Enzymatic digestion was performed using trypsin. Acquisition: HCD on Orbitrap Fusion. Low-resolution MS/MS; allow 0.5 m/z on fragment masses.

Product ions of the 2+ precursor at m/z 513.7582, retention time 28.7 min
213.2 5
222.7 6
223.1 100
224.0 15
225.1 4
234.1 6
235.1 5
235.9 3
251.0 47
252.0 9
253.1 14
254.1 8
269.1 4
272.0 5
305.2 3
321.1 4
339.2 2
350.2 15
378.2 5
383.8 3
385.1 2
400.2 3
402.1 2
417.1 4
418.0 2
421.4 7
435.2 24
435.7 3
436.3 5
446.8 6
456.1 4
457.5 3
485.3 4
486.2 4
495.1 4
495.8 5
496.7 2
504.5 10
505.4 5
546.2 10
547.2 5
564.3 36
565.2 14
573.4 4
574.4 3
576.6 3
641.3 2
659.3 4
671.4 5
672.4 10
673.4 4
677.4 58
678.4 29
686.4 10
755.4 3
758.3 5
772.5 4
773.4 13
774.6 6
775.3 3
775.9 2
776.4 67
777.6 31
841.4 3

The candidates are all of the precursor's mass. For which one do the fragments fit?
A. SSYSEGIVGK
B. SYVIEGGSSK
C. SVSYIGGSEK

Choice B, SYVIEGGSSK.

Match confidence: 0.99
Peak labels: [(223.1, "a2"), (234.1, "y2"), (251.0, "b2"), (350.2, "b3"), (378.2, "y4"), (435.2, "y5"), (546.2, "y6-H2O"), (564.3, "y6"), (565.2, "y6 M+1"), (659.3, "y7-H2O"), (677.4, "y7"), (678.4, "y7 M+1"), (776.4, "y8"), (777.6, "y8 M+1")]